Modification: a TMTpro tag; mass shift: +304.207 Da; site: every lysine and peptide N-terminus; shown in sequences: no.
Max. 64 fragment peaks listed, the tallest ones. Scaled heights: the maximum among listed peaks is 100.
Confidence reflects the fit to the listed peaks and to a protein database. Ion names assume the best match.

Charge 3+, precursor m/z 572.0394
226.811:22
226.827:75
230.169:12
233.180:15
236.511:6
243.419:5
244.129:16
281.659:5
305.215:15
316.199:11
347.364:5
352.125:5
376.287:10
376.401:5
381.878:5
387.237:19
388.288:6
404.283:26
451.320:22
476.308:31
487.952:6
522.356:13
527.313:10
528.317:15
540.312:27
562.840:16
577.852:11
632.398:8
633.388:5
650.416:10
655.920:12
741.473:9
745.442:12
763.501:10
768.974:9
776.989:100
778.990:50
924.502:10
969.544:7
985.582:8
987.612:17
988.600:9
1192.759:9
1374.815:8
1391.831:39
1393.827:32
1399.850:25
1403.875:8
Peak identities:
m/z 451.320: y1 +K
m/z 522.356: y2 +A
m/z 650.416: y3 +Q
m/z 763.501: y4 +I
m/z 655.920: y6++ +KD
m/z 404.283: b1 +V
m/z 476.308: b3++ +KD
m/z 1192.759: b5 +IQ
m/z 632.398: b6++ +A
m/z 633.388: y3-NH3
m/z 376.287: a1
m/z 305.215: cleaved tag
Best candidate: VKDIQAK
ID confidence: 99%
Modifications: only the fixed ones; Chemical formula: C59[13C]21H139N13[15N]6O20; Error: -0.4 ppm; Backbone bonds with an ion: 5 of 6; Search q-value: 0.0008; Protein match: DUF2802 domain-containing protein (Bd0627, Q6MQ57); Protein's organism: Bdellovibrio bacteriovorus; Residues the ladder does not order: K2-D3

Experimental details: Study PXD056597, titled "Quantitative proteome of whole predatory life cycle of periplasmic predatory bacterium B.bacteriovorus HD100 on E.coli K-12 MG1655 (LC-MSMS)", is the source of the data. This sample is of Bdellovibrio bacteriovorus HD100 origin. Sample conditions: strain: HD100 and K-12 MG1655; material: cell pellet; genotype: wild type; medium: Ca/HEPES buffer. Proteins were proteolysed with trypsin. Instrument | Orbitrap Fusion Lumos.